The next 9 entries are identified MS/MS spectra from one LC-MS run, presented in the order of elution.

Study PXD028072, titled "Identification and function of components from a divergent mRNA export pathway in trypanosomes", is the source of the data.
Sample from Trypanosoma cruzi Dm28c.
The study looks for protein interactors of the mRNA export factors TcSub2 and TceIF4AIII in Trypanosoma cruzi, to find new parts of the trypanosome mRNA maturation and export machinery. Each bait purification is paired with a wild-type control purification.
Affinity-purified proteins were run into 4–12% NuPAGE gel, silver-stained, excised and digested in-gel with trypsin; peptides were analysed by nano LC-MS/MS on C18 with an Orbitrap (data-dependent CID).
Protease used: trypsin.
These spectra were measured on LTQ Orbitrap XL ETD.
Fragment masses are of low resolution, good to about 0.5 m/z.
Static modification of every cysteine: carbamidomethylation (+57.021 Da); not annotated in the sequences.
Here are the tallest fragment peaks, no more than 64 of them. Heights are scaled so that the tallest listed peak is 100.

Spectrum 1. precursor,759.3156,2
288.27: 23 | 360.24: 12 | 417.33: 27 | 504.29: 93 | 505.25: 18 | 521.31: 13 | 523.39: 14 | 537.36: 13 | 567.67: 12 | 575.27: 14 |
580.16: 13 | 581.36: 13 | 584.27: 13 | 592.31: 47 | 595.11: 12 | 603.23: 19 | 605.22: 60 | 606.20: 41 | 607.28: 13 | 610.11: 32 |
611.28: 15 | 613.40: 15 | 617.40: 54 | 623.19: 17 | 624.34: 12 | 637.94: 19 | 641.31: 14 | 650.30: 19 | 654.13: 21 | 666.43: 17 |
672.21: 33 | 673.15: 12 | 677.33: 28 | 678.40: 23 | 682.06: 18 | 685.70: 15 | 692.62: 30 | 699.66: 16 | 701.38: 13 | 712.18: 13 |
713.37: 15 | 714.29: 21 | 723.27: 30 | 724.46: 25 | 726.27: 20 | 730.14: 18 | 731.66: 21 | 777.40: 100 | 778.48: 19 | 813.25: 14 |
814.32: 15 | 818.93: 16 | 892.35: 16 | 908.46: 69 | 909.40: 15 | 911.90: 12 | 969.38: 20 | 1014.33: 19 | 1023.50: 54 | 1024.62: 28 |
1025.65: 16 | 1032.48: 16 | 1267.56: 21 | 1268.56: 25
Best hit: YSDEDMCISELR
Match probability: 0.99
Not ruled out: none
Fragment annotation:
y2: 288.27
y3: 417.33
y4: 504.29
y4 M+1: 505.25
b5-H2O: 592.31
b5: 610.11
b5 M+1: 611.28
y5: 617.40
b6-H2O: 723.27
y6: 777.40
y6 M+1: 778.48
y7: 908.46
y7 M+1: 909.40
b8: 1014.33
y8: 1023.50
y8 M+1: 1024.62
y10: 1267.56

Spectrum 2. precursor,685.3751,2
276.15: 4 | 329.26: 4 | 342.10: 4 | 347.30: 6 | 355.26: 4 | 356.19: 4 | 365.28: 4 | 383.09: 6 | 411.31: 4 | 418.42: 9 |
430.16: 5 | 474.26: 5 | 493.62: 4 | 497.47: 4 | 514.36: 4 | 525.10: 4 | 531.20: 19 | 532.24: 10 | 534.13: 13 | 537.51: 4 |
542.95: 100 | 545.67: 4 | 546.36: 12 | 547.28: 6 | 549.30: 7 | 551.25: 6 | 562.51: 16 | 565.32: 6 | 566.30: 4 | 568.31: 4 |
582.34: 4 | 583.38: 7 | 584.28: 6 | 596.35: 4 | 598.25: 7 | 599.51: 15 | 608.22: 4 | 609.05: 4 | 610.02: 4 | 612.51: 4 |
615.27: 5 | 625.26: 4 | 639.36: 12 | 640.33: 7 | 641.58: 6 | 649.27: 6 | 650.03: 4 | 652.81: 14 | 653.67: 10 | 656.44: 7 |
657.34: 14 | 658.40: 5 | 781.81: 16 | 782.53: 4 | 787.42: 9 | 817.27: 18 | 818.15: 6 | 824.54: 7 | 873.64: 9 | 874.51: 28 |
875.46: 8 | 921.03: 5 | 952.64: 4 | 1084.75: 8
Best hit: GDLPLSIQQAATR
Match probability: 0.99
Not ruled out: none
Fragment annotation:
y2: 276.15
y3: 347.30
a4: 355.26
b4-H2O: 365.28
y4: 418.42
y10²⁺: 542.95
y5: 546.36
b6-H2O: 565.32
b6: 583.38
y11²⁺: 599.51
y6-H2O: 656.44
y6-NH3 or y12²⁺: 657.34
y7: 787.42
b8: 824.54
y8: 874.51
y8 M+1: 875.46
b9: 952.64
y10: 1084.75

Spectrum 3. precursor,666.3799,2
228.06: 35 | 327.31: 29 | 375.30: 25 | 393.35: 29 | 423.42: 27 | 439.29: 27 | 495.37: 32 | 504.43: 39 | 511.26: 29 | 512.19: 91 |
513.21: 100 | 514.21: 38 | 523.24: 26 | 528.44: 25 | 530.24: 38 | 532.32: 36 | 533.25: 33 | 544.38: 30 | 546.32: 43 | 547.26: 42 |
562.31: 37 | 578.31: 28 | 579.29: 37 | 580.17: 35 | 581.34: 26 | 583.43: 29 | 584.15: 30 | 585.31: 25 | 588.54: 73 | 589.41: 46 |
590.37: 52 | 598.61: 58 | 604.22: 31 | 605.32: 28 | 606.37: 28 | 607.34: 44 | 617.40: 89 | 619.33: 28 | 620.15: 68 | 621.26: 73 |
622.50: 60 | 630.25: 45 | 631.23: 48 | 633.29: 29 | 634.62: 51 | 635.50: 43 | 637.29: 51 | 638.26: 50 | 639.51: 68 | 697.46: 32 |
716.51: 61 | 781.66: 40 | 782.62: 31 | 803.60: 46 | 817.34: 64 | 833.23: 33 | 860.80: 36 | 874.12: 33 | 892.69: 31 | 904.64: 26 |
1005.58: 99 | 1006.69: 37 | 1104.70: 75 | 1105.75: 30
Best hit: NIVTTSVIETVR
Match probability: 0.99
Not ruled out: none
Fragment annotation:
b2: 228.06
b3: 327.31
y3: 375.30
y7-H2O²⁺: 393.35
y4: 504.43
b5-H2O: 511.26
y5: 617.40
b7-H2O: 697.46
y6: 716.51
y7: 803.60
y8: 904.64
y9: 1005.58
y9 M+1: 1006.69
y10: 1104.70
y10 M+1: 1105.75

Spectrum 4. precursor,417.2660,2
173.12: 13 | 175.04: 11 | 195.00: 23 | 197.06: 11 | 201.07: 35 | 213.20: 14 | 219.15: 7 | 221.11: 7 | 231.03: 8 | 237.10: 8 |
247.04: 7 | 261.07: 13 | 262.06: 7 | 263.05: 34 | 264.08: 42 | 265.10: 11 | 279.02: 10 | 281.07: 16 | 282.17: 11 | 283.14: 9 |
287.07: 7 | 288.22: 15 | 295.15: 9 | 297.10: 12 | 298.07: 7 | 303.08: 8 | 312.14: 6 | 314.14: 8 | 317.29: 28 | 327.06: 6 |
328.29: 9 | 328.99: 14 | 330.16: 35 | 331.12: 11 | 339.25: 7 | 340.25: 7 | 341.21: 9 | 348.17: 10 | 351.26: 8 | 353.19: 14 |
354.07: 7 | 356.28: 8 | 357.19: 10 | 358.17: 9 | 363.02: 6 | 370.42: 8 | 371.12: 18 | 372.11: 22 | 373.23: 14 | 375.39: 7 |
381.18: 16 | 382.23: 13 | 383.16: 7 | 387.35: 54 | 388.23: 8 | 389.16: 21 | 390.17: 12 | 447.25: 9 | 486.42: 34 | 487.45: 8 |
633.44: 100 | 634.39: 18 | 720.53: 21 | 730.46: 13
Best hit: LSFVVLR
Match probability: 0.99
Not ruled out: none
Fragment annotation:
a2: 173.12
y1: 175.04
b2: 201.07
y2: 288.22
y5²⁺: 317.29
b3-H2O: 330.16
b3: 348.17
y3: 387.35
y3 M+1: 388.23
b4: 447.25
y4: 486.42
y4 M+1: 487.45
y5: 633.44
y5 M+1: 634.39
y6: 720.53

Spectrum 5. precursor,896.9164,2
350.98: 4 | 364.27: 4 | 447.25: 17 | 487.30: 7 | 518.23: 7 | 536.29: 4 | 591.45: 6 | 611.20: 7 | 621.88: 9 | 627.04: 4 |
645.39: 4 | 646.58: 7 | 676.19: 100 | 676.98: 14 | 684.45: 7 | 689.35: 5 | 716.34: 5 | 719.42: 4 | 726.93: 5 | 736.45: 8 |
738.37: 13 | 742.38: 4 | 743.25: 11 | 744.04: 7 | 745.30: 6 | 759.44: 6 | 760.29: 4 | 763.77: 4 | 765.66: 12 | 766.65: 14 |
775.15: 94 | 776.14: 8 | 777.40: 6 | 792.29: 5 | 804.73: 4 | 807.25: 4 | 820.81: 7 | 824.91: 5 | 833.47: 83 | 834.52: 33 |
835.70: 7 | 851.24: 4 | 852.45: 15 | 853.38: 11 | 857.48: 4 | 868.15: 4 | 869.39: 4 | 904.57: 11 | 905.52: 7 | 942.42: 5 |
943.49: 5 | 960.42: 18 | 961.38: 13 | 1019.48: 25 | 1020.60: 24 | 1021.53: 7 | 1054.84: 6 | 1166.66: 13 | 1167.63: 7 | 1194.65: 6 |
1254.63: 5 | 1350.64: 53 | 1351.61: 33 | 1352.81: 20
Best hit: EDPTPSFDAPPEYLSK
Match probability: 0.90
Not ruled out: none
Fragment annotation:
y12²⁺: 676.19
y6-NH3: 719.42
y6: 736.45
y14²⁺: 775.15
y7: 833.47
y7 M+1: 834.52
y8: 904.57
y8 M+1: 905.52
b9-H2O: 942.42
b9: 960.42
b9 M+1: 961.38
y9: 1019.48
y10: 1166.66
y10 M+1: 1167.63
y12: 1350.64
y12 M+1: 1351.61

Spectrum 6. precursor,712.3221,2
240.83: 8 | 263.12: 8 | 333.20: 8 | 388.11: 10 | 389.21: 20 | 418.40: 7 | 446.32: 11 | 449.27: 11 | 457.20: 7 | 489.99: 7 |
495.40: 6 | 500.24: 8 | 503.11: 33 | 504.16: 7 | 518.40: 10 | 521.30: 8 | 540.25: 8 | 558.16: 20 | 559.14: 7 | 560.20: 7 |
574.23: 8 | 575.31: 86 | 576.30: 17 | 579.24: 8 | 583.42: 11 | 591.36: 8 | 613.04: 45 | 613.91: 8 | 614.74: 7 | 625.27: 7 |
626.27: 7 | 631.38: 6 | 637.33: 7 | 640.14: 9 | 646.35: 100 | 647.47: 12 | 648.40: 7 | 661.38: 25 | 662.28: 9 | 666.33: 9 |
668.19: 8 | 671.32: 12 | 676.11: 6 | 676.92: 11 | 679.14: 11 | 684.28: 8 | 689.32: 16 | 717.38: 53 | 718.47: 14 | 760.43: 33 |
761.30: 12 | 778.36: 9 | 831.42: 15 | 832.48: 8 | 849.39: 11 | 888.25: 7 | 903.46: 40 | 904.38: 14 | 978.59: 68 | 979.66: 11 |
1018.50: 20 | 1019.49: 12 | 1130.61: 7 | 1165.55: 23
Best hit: EEFDWAAGELEK
Match probability: 0.99
Not ruled out: none
Fragment annotation:
b3-H2O: 388.11
y3: 389.21
y4-H2O: 500.24
b4-H2O: 503.11
y4: 518.40
b4: 521.30
y5: 575.31
y5 M+1: 576.30
y10²⁺: 583.42
y6: 646.35
y6 M+1: 647.47
b5-H2O: 689.32
y7: 717.38
y7 M+1: 718.47
b6: 778.36
b7-H2O: 831.42
b7-H2O M+1: 832.48
b7: 849.39
b8-H2O: 888.25
y8: 903.46
y8 M+1: 904.38
y9: 1018.50
y9 M+1: 1019.49
b10-H2O: 1130.61
y10: 1165.55

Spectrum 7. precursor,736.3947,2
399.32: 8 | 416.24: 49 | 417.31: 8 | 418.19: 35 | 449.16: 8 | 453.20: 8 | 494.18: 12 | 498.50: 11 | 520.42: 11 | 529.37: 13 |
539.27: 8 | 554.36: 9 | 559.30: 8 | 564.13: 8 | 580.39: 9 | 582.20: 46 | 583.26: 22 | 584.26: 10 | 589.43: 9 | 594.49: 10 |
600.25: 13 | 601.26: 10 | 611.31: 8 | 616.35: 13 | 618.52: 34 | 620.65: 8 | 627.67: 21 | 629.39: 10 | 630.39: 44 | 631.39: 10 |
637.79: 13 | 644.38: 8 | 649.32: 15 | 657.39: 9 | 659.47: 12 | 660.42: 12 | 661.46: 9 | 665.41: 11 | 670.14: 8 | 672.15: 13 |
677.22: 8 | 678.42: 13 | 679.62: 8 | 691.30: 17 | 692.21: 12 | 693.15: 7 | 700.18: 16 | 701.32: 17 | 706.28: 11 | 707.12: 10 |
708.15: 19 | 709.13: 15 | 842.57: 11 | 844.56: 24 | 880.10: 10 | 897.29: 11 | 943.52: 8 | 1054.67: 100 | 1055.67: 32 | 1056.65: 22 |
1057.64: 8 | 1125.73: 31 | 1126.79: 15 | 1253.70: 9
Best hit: SMQAPITITLPDGK
Match probability: 0.99
Not ruled out: none
Fragment annotation:
y4: 416.24
y4 M+1: 417.31
b4: 418.19
y5: 529.37
b6-NH3: 611.31
y12-H2O²⁺: 618.52
y6: 630.39
y6 M+1: 631.39
b8: 842.57
y8: 844.56
b9: 943.52
y10: 1054.67
y10 M+1: 1055.67
y11: 1125.73
y11 M+1: 1126.79
y12: 1253.70

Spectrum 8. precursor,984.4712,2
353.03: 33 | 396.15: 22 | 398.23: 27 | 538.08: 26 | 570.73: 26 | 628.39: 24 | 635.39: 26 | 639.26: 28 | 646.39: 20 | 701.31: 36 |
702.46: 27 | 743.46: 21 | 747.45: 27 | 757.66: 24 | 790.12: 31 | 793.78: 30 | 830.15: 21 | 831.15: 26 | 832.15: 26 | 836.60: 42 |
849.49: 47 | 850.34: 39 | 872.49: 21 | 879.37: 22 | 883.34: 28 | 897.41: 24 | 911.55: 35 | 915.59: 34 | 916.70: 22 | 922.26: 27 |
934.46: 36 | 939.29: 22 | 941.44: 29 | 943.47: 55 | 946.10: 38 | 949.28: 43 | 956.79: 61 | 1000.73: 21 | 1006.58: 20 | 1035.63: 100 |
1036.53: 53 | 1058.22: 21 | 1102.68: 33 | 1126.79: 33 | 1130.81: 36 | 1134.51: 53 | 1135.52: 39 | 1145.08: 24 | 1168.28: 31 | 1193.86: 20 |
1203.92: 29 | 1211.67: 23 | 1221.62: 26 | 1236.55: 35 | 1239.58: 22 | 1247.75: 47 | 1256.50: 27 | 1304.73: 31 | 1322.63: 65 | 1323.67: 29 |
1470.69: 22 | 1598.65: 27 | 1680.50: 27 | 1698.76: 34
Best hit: DPNATFTSVADFETTVPR
Match probability: 0.90
Not ruled out: none
Fragment annotation:
b4: 398.23
b6-H2O: 628.39
b6: 646.39
b7: 747.45
y7: 849.49
y9: 1035.63
y9 M+1: 1036.53
y10: 1134.51
y10 M+1: 1135.52
y11: 1221.62
y12: 1322.63
y12 M+1: 1323.67

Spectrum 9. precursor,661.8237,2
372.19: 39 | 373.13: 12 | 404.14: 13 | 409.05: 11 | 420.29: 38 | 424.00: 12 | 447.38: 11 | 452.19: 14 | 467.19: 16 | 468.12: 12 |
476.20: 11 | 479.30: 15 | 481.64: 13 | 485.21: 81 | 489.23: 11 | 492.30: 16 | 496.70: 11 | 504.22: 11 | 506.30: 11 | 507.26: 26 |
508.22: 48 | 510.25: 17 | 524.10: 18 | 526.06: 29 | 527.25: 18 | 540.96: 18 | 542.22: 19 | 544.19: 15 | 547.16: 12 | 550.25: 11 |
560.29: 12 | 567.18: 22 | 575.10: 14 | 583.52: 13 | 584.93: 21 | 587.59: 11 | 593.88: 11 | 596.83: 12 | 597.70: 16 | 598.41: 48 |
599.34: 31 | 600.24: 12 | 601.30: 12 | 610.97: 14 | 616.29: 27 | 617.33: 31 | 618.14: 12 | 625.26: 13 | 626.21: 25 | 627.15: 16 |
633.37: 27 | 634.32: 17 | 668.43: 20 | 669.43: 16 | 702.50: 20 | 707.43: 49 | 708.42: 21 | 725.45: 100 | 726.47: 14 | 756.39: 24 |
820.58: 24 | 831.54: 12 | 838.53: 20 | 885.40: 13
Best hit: [+42.0106]-AEELLGTFNMR
Match probability: 0.99
Not ruled out: none
Fragment annotation:
b3: 372.19
b3 M+1: 373.13
y3: 420.29
b4: 485.21
b5: 598.41
y5: 668.43
y6: 725.45
y6 M+1: 726.47
b7: 756.39
y7: 838.53